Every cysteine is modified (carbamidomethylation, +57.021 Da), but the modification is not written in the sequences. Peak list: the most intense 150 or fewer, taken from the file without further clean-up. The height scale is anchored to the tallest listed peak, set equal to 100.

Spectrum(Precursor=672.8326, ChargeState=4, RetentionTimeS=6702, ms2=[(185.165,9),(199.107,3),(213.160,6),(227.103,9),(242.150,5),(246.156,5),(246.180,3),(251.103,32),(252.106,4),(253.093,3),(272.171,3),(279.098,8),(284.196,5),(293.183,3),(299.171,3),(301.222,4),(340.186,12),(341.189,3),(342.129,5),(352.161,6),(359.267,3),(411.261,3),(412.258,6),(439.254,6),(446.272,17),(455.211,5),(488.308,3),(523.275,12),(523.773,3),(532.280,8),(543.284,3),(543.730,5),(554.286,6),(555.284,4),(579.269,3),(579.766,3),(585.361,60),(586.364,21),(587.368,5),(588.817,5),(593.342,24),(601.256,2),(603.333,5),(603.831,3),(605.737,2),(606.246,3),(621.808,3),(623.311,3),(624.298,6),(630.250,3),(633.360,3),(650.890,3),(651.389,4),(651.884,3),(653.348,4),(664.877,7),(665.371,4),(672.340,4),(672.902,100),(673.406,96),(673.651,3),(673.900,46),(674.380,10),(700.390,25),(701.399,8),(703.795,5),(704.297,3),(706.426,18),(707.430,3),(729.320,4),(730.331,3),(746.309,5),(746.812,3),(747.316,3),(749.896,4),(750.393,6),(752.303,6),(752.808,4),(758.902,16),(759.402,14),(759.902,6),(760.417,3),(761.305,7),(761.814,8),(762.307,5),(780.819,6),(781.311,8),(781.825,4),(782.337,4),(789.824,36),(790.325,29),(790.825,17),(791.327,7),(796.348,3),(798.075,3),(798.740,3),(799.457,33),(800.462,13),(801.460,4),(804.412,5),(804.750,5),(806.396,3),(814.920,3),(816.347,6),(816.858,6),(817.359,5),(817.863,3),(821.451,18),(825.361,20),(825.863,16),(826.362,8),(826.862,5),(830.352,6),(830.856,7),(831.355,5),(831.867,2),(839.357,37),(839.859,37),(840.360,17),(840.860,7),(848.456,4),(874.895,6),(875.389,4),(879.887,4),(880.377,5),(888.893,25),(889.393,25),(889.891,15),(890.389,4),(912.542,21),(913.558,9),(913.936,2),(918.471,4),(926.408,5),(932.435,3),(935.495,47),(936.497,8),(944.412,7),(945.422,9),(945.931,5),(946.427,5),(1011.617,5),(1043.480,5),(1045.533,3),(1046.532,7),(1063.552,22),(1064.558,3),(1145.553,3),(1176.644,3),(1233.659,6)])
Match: DYVDHVSQVEPVDGVVLVDPELVK and a calcium ion in place of two protons (+37.947 Da), position not fixed by the fragments [high]
Protein match: S-arrestin (Sag, P20443); Residues: 31-54; Precursor neutral mass: 2687.301 Da
Ion assignments:
185.165 → int VL-CO
199.107 → int PE-CO
213.160 → int VL
227.103 → int PE
246.180 → y2
251.103 → a2
252.106 → a2 iso1
253.093 → int DH
279.098 → b2
293.183 → y5 2+
340.186 → int PEL
341.189 → int PEL iso1
342.129 → int DPE
352.161 → int VDH
359.267 → y3
439.254 → int PELV
455.211 → int DPEL
488.308 → y4
585.361 → y5
586.364 → y5 iso1
587.368 → y5 iso2
605.737 → b10 2+
630.250 → b5
633.360 → y12-NH3 2+
700.390 → y6
701.399 → y6 iso1
703.795 → b12 2+
704.297 → b12 2+ iso1
729.320 → b6
752.303 → b13-H2O 2+
752.808 → b13-H2O 2+ iso1
761.305 → b13 2+
780.819 → b14-H2O 2+
781.311 → b14-NH3 2+
789.824 → b14 2+
790.325 → b14 2+ iso1
790.825 → b14 2+ iso2
791.327 → b14 2+ iso3
799.457 → y7
800.462 → y7 iso1
801.460 → y7 iso2
814.920 → y15-NH3 2+
816.347 → b7
830.352 → b15-H2O 2+
830.856 → b15-H2O 2+ iso1
831.355 → b15-H2O 2+ iso2
839.357 → b15 2+
839.859 → b15 2+ iso1
840.360 → b15 2+ iso2
840.860 → b15 2+ iso3
879.887 → b16-H2O 2+
880.377 → b16-NH3 2+
888.893 → b16 2+
889.393 → b16 2+ iso1
889.891 → b16 2+ iso2
890.389 → b16 2+ iso3
912.542 → y8
926.408 → b8-H2O
944.412 → b8
945.422 → b17 2+
945.931 → b17 2+ iso1
946.427 → b17 2+ iso2
1011.617 → y9
1043.480 → b9

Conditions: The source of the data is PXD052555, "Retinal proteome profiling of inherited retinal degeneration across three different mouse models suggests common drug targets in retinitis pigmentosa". Taxonomy: Mus musculus. Retinal proteomes of inherited retinal degeneration mouse models were compared with age- and sex-matched wild-type mice to find shared disease pathways and possible drug targets in retinitis pigmentosa. This set holds the rd10 cohort reared in darkness to postnatal day 28, then moved to cyclic light and sampled at postnatal day 38, with 6 rd10 and 6 wild-type retinas analysed by data-dependent acquisition. Conditions of this sample: material: retina; genotype: wild type; health: healthy; time: postnatal day 38; setting: dark rearing to postnatal day 28, then cyclic light rearing for 9 days; sex: female. The proteins had been digested by trypsin. MS2 spectra: HCD, acquired on Q Exactive.